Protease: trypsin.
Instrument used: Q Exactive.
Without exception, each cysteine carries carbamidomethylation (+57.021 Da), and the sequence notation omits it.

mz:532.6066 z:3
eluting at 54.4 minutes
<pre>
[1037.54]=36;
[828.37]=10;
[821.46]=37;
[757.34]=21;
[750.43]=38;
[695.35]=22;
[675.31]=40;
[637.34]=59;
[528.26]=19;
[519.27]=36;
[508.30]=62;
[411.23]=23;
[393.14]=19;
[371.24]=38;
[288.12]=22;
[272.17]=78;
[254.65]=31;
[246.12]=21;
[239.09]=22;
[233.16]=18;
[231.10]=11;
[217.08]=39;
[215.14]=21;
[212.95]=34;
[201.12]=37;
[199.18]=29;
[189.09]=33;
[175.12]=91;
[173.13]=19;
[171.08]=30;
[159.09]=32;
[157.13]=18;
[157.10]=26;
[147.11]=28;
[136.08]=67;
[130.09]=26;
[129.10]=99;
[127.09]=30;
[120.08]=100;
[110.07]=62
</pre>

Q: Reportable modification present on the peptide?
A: No, none to report.

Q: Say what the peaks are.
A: 110.07: imm H; 171.08: internal ST-H2O; 173.13: internal IS-CO; 175.12: y1; 189.09: internal ST; 201.12: internal IS; 217.08: internal SE; 231.10: internal TE; 254.65: y4^2; 272.17: y2; 288.12: internal SEA; 371.24: y3; 411.23: y7^2; 508.30: y4; 519.27: y9^2; 637.34: y5; 750.43: y6; 757.34: b7-H2O; 821.46: y7; 828.37: b8-H2O; 1037.54: y9

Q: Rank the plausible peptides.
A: QSTEISEALEHVPR (confident)